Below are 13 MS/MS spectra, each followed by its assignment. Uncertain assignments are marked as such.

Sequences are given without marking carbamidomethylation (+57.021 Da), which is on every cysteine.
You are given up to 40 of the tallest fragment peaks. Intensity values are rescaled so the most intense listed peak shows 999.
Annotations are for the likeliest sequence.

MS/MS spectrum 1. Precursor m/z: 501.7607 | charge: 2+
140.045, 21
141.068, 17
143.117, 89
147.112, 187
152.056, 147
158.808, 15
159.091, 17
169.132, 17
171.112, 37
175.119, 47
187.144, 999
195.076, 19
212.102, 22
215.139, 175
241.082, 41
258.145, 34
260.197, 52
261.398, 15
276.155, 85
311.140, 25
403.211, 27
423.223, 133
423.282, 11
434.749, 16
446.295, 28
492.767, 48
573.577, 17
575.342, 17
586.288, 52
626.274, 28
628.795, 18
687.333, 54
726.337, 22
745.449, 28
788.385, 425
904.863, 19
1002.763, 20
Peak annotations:
y1+	147.112
a2+	187.144
b2+	215.139
y2-H2O+	258.145
y2+	276.155
int. YF	311.140
y3+	423.223
y4+	586.288
y5+	687.333
y6+	788.385
Best match: TLTTYFEK
Confidence in the match: very strong, 99%
Molecular formula: C47H71N9O15
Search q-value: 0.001
Residues the ladder does not order: T1-L2

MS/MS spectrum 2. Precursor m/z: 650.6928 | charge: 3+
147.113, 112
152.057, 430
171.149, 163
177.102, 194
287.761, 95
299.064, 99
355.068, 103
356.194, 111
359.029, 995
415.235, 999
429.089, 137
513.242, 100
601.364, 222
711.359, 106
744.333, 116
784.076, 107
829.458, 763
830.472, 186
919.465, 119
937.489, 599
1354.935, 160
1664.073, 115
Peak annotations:
y1+	147.113
a2+	171.149
int. AVNA	356.194
y8++	415.235
y6+	601.364
y8+	829.458
b8-H2O+	919.465
b8+	937.489
Best match: VVSQHSWLLAPMAVNAVK
Confidence in the match: weak, 60%
Other candidates: another sequence or form - weak, 40%

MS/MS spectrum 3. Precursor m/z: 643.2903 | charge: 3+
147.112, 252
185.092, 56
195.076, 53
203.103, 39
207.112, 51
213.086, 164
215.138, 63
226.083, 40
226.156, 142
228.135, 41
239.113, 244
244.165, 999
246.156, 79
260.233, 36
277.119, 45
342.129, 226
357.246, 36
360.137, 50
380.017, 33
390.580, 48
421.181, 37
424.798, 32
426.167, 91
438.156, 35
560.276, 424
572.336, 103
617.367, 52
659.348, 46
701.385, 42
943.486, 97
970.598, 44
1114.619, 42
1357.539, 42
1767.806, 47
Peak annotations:
y1+	147.112
a2+	203.103
b2-H2O+	213.086
int. TI	215.138
y2-H2O+	226.156
y2+	244.165
int. EF	277.119
b3-H2O+	342.129
y3+	357.246
b3+	360.137
int. FYD	426.167
y5+	572.336
y6+	701.385
y8+	943.486
Best match: ETEFYDAENQENTIPK
Confidence in the match: strong, 90%
Molecular formula: C83H122N20O33
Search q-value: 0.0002
Residues the ladder does not order: E1-E3, F4-E8, N9-Q10, N12-T13

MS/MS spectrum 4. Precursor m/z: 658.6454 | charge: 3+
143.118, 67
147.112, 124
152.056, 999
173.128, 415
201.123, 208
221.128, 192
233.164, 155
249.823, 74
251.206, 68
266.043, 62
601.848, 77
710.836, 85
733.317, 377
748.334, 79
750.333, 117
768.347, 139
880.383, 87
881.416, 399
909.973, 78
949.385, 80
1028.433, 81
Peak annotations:
y1+	147.112
y6+	733.317
b8-H2O+	750.333
b8+	768.347
y7+	880.383
b9+	881.416
Best match: VCAHAASALVNFAEECPK
Confidence in the match: strong, 90%
Molecular formula: C84H132N24O27S2
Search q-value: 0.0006
Residues the ladder does not order: V1-A8, V10-N11, A13-P17

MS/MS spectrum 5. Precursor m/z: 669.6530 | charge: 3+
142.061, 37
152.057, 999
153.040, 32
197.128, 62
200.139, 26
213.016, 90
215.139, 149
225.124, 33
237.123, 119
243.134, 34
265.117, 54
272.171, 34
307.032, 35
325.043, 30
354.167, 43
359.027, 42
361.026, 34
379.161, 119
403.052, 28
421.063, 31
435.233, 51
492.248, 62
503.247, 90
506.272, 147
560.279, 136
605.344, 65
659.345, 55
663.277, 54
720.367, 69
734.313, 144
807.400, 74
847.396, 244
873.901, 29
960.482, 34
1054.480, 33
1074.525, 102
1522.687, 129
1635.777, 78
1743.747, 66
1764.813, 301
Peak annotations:
a2+	215.139
b2-H2O+	225.124
b2+	243.134
y2+	272.171
b3-H2O+	354.167
y3+	435.233
y4+	506.272
y5+	605.344
y6+	720.367
y7+	807.400
y16-H2O++	873.901
b10-H2O+	1054.480
y14+	1522.687
y15+	1635.777
y16+	1764.813
Best match: EIEIGRGDSDQSDVAYPR
Confidence in the match: very strong, 99%
Molecular formula: C83H131N25O33
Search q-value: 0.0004
Residues the ladder does not order: E1-I2, G5-Q11, P17-R18

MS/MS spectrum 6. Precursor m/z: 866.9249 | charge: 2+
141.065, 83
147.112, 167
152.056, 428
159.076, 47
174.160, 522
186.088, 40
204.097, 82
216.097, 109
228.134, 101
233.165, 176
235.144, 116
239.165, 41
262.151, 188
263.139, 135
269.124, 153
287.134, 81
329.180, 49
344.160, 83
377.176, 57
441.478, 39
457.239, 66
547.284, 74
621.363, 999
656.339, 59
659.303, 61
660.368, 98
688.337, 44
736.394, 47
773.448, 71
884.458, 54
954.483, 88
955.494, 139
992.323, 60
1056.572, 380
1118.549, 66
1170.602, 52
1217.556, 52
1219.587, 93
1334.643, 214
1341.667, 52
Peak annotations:
b2-H2O+	141.065
y1+	147.112
b2+	159.076
b3-H2O+	269.124
b3+	287.134
int. SQL	329.180
y5+	621.363
y6+	736.394
y8+	954.483
Best match: ASQLDTYAFDPYTIK
Confidence in the match: strong, 90%
Molecular formula: C80H117N17O26
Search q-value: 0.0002
Residues the ladder does not order: A1-S2, L4-Y7, A8-F9, P11-I14

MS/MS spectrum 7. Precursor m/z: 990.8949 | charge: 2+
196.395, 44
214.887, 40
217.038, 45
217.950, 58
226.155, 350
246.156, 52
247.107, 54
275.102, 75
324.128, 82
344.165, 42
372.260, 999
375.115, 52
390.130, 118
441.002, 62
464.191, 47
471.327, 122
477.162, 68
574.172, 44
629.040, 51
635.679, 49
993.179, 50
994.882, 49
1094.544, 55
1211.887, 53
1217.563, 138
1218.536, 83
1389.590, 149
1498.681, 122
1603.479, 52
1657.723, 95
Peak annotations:
int. PK	226.155
a2+	247.107
b2+	275.102
y3+	372.260
int. DSDG	375.115
b3+	390.130
y4+	471.327
b4+	477.162
b5-H2O+	574.172
y10+	1217.563
y12+	1389.590
Best match: (pyro)-QYDSDGDDDEEEEVPKK
Confidence in the match: strong, 90%
Molecular formula: C81H117N19O39
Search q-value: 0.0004
Residues the ladder does not order: Q1-Y2, G6-D7, D8-E13, P15-K17

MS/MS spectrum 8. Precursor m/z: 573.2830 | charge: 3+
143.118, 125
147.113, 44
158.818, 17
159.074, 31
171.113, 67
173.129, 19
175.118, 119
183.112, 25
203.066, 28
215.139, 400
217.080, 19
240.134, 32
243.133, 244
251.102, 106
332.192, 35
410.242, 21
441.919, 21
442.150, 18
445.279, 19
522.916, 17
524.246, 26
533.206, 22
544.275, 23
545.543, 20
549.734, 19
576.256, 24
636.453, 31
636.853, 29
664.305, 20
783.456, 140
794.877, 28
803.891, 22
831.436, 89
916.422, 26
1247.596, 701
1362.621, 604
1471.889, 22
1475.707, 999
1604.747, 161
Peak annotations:
y1+	175.118
int. DS	203.066
a2+	215.139
b2+	243.133
y8++	524.246
y10+	1247.596
y11+	1362.621
y12+	1475.707
y13+	1604.747
Best match: LEIDSLNEENTRER
Confidence in the match: strong, 90%
Molecular formula: C69H116N22O29
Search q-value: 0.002
Residues the ladder does not order: S5-L6, N7-E13

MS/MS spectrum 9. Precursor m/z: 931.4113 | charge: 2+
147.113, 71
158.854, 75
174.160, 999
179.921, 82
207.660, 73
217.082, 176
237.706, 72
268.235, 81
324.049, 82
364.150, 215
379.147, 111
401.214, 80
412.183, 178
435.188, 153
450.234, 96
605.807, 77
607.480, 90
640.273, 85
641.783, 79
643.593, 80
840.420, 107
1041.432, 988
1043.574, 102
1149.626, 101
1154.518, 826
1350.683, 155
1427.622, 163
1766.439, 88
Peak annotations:
y1+	147.113
b2+	217.082
b3+	364.150
b4+	435.188
y9+	1041.432
y10+	1154.518
y12+	1427.622
Best match: SEFACILGETDEEYAK
Confidence in the match: strong, 90%
Molecular formula: C80H120N18O31S
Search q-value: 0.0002
Residues the ladder does not order: S1-E2, C5-I6, G8-A15

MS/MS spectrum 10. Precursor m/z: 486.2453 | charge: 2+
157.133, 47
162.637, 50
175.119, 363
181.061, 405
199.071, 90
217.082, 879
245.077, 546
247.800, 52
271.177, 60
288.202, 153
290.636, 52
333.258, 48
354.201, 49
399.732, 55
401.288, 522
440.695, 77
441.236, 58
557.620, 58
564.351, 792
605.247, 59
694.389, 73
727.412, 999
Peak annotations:
y1+	175.119
a2+	217.082
b2+	245.077
y2-NH3+	271.177
y2+	288.202
y3+	401.288
y4+	564.351
y5+	727.412
Best match: DEYYLLR
Confidence in the match: very strong, 99%
Molecular formula: C45H66N10O14
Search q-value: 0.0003
Residues the ladder does not order: D1-E2

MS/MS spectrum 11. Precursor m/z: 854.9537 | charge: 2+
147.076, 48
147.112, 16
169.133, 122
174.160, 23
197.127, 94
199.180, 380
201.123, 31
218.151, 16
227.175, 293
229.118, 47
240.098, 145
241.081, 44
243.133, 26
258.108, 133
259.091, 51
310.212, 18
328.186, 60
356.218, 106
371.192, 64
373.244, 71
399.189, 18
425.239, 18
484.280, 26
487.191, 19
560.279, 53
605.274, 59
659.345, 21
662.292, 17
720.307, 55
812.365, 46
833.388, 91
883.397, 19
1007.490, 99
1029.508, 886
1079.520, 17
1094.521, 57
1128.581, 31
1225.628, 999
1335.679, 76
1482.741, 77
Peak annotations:
y1+	147.112
int. PV-CO	169.133
int. PV	197.127
a2+	199.180
y2-NH3+	201.123
y2+	218.151
b2+	227.175
int. ID	229.118
int. EQ-H2O	240.098
int. EE-H2O	241.081
int. IE	243.133
int. EQ	258.108
int. EE	259.091
int. PVI	310.212
int. VID	328.186
b3+	356.218
int. IEQ	371.192
int. PVID	425.239
b4+	484.280
y5+	605.274
y6+	720.307
y7+	833.388
y9+	1029.508
y10+	1128.581
y11+	1225.628
y12-H2O+	1335.679
y13+	1482.741
Best match: IIEQPVPVIDEEEAK
Confidence in the match: very strong, 99%
Molecular formula: C76H125N17O27
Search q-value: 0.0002
Residues the ladder does not order: P7-V8

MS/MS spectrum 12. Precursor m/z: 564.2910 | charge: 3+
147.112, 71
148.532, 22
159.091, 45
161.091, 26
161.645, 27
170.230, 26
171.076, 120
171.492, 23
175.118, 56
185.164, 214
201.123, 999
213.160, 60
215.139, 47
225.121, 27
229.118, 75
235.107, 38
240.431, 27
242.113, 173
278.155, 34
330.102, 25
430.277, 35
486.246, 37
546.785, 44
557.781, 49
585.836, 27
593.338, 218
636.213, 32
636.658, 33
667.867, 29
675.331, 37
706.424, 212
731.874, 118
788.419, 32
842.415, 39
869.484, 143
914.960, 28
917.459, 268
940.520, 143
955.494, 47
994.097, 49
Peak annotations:
y1+	147.112
a2+	201.123
b2+	229.118
y2+	278.155
y4+	486.246
y9++	546.785
y12++	731.874
y13++	788.419
y7+	842.415
y8+	955.494
Best match: DLEIQHLNELHAMK
Confidence in the match: very strong, 98%
Molecular formula: C73H119N21O23S
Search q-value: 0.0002
Residues the ladder does not order: E3-Q5, N8-L10, H11-A12

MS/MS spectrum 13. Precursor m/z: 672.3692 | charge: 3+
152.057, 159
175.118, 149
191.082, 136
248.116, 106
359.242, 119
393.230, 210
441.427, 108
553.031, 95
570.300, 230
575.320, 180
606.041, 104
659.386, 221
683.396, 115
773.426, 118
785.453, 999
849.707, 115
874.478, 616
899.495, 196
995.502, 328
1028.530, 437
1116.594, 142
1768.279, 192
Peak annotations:
y1+	175.118
y3+	359.242
y7++	393.230
y5+	575.320
b5+	659.386
b6+	773.426
y7+	785.453
b7+	874.478
y8+	899.495
y9+	1028.530
b9+	1116.594
Best match: RIIFENTIENPLTDLAR
Confidence in the match: very strong, 99%
Molecular formula: C89H147N25O28
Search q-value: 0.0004
Residues the ladder does not order: R1-E5, P11-L12, T13-D14, L15-A16

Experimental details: Material from Caenorhabditis elegans was analysed. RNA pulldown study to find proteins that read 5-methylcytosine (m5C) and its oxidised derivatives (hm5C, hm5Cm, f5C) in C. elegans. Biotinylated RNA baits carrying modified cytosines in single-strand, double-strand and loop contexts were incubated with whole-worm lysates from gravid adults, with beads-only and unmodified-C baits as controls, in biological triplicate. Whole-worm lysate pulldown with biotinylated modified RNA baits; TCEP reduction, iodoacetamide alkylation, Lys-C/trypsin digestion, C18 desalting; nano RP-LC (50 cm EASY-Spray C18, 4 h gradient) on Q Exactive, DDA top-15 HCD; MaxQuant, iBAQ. Digestion: trypsin. Mass spectrometer used: Q Exactive. Processing: isotope clusters collapsed and converted to charge 1; other peaks left as measured.